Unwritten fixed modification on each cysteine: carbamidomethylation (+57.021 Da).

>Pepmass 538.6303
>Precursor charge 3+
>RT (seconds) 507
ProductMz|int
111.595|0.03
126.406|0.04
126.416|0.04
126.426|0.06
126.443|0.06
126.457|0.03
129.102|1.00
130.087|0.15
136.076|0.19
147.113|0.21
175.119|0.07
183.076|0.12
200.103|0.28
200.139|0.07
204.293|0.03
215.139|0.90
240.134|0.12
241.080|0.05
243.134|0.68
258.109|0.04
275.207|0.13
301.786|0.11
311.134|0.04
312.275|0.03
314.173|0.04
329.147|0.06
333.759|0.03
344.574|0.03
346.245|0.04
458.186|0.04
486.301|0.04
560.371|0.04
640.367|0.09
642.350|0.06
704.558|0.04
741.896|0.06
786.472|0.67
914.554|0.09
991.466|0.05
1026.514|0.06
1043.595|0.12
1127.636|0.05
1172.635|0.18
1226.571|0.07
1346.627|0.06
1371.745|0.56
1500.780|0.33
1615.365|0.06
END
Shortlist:
- IEAQEEKPETLAKK (confidence 0.99)
Modified residues: none
Formula: C70H120N18O25
Calculated mass: 1612.8672 Da
Matched intensity: 80%
Cleavages seen: 11 of 13
Protein match: Uncharacterized protein (SMACR_03978, A0A8S9A0S3)
Residues: 454-467
Observed mass: 1612.869 Da
Residues the ladder does not order: P8-E9, T10-L11
Fragment ions:
mz,ion
147.113,y1
275.207,y2
346.245,y3
560.371,y5
786.472,y7
914.554,y8
1043.595,y9
1172.635,y10
1371.745,y12
1500.780,y13
243.134,b2
314.173,b3
129.102,y1-18
130.087,y1-17
642.350,y11-17^2
741.896,y13-18^2
215.139,a2
200.103,int(AQ)
200.139,int(AK)
258.109,int(QE)
311.134,int(EAQ-18)
329.147,int(EAQ)
458.186,int(EAQE)
640.367,int(PETLAK)

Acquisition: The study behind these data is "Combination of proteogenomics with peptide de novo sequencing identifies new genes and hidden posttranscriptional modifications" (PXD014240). The biological material was derived from Sordaria macrospora. Sample details: strain: R19027 (wild type); genotype: wild type; genome: PRJNA391581; material: mycelium; time: 7 days; medium: BMM liquid medium; method: trypsin digestion, pH 8. Peptides were generated by digestion with trypsin.